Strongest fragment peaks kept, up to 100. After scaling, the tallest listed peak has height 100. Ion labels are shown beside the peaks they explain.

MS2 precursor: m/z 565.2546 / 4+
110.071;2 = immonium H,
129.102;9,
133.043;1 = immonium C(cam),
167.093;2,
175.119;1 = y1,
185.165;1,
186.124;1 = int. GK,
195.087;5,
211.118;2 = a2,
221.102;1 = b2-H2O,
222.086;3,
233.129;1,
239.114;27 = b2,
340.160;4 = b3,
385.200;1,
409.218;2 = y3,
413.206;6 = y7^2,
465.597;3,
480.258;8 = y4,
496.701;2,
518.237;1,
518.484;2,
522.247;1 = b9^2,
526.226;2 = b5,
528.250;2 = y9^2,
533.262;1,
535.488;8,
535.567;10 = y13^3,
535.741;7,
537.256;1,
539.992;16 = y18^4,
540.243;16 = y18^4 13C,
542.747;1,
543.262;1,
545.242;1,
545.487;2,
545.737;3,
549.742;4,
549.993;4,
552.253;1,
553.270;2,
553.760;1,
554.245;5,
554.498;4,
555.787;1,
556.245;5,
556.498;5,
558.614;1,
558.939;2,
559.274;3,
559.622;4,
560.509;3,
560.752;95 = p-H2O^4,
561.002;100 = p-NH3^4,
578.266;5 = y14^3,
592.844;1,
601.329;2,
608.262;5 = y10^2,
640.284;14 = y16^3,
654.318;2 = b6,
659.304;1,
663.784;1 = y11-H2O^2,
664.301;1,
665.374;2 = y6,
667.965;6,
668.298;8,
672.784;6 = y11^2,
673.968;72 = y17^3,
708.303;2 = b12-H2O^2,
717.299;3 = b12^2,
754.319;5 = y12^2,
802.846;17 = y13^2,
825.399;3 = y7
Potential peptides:
#1 THTGEKPYEC(cam)TEC(cam)GKAFSR [99%]
Mods: carbamidomethylation on C10 and carbamidomethylation on C13 | Elemental formula: C94H144N28O33S2 | Calculated monoisotopic mass: 2256.9892 Da | Precursor error: +0.0 ppm | Backbone bonds with an ion: 14 of 18 | Neutral mass: 2256.989 Da | Residues whose order the peaks leave open: G4-E5, T11-E12, G14-K15, F17-S18

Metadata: The sample: run type: standard. The method of fragmentation was HCD. Sample: chemically synthesised peptides.